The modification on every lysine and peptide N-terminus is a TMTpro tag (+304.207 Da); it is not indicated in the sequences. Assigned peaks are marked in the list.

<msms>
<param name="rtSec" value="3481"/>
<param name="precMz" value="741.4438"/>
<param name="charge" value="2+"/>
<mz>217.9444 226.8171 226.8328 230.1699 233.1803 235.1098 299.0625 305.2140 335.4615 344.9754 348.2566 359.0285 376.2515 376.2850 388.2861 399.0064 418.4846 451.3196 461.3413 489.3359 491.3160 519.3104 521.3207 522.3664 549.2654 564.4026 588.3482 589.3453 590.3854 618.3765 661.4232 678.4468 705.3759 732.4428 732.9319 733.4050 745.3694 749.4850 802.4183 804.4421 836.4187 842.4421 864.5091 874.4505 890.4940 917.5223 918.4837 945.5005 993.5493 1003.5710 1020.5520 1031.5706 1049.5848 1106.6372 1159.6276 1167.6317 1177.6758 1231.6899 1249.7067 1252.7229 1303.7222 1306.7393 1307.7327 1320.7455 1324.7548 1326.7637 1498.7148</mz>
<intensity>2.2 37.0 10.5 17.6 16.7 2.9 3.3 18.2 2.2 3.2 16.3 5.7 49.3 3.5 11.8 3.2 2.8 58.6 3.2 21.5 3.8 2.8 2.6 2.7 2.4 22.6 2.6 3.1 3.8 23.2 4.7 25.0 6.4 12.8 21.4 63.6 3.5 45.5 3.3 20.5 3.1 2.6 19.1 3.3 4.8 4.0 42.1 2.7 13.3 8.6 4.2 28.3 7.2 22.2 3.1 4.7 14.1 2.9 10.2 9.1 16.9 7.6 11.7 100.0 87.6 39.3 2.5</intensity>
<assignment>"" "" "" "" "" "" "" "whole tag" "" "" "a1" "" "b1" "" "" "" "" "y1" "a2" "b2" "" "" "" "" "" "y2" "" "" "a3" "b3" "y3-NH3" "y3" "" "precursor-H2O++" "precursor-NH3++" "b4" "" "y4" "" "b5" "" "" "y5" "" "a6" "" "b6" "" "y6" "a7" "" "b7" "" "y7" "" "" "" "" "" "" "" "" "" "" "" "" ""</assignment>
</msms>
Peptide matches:
- ALEDANLK [0.99]
Monoisotopic mass: 1480.8746 Da
Intensity explained: 53%
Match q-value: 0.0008
Protein: Beta-ketoacyl-[acyl-carrier-protein] synthase III (fabH, A0A150WE27)
Protein positions: 66-73
Order not fixed by the main ion series: none

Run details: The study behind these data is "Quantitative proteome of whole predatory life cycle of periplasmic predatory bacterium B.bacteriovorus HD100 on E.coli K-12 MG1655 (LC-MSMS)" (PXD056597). The sample analysed here came from Bdellovibrio bacteriovorus HD100. Experimental condition: strain: HD100 and K-12 MG1655; material: cell pellet; genotype: wild type; medium: Ca/HEPES buffer. Peptides were generated by digestion with trypsin. The instrument was Orbitrap Fusion Lumos.